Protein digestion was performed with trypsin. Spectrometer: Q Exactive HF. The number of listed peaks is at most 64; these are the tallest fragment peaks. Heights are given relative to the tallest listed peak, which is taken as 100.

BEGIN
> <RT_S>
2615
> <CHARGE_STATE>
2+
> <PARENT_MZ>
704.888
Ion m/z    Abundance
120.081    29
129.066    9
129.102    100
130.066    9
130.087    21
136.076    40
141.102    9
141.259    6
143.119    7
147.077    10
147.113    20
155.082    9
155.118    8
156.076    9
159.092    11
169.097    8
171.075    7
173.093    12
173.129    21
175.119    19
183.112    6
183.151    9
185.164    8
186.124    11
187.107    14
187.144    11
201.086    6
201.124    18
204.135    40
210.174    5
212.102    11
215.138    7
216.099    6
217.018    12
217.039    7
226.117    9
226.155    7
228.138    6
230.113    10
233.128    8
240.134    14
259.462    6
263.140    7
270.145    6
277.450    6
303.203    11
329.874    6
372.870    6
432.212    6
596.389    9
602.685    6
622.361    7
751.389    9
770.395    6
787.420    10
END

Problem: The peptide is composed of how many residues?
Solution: 13 amino acid residues.

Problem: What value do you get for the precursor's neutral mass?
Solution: Mass (neutral) 1407.761 Da, computed as (m/z − 1.00728) × 2.

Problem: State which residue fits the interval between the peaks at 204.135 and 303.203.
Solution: Difference 99.068, in line with valine (V) (residue mass 99.068).

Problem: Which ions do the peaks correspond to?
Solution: y1-H2O (129.102), y2 (204.135), immonium F (120.081), a2 (173.129), y1-NH3 (130.087), y1 (147.113), b2 (201.124), y2-NH3 (187.107), y2-H2O (186.124), y3 (303.203), b7 (787.420), y6 (622.361), b7-NH3 (770.395), b3-H2O (270.145), b2-H2O (183.112), SSEK internal (432.212)

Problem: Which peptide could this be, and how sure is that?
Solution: LSSEKIEFATVGK
ID confidence: 0.99

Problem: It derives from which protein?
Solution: Proteasome subunit alpha type (Aud_004606, A0A8H3NSK8, Aspergillus udagawae), residues 205 to 217.

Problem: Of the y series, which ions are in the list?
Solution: y1, y2, y3 and y6.

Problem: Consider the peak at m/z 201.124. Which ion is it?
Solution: Ion: b2. m/z: 201.124. Corresponds to the first 2 residues (LS), charge 1+.

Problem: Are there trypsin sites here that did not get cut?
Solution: The peptide has 1, after K5.